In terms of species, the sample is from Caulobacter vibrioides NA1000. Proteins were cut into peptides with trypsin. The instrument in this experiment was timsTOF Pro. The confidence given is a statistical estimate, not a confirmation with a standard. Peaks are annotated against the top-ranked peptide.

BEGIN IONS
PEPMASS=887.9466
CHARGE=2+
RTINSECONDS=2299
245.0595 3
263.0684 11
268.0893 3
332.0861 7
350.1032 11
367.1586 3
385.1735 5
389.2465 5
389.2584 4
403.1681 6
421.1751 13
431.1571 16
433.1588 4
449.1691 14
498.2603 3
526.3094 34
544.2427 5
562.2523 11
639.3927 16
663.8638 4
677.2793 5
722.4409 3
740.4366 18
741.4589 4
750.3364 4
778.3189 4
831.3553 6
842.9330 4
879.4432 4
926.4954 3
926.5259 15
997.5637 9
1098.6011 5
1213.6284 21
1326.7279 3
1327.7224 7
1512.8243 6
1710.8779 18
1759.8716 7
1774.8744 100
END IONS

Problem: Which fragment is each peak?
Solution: 389.2465 y3 +TLR; 526.3094 y4 +H; 639.3927 y5 +I; 740.4366 y6 +T; 926.5259 y7 +W; 997.5637 y8 +A; 1098.6011 y9 +T; 1213.6284 y10 +D; 1326.7279 y11 +I; 663.8638 y11++; 1512.8243 y13 +SV; 263.0684 b2 +M(ox)D; 350.1032 b3 +S; 449.1691 b4 +V; 562.2523 b5 +I; 677.2793 b6 +D; 778.3189 b7 +T; 722.4409 y6-H2O; 245.0595 b2-H2O; 332.0861 b3-H2O; 385.1735 b4-CH4SO; 431.1571 b4-H2O; 544.2427 b5-H2O; 831.3553 b8-H2O; 421.1751 a4; 750.3364 a7; 879.4432 precursor-NH3++; 1774.8744 precursor

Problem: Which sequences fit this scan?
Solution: M(ox)DSVIDTAWTIHTLR
Match confidence: 99%
Close rivals: nothing close

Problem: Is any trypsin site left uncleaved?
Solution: None were missed.

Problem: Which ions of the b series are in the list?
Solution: b2, b3, b4, b5, b6 and b7.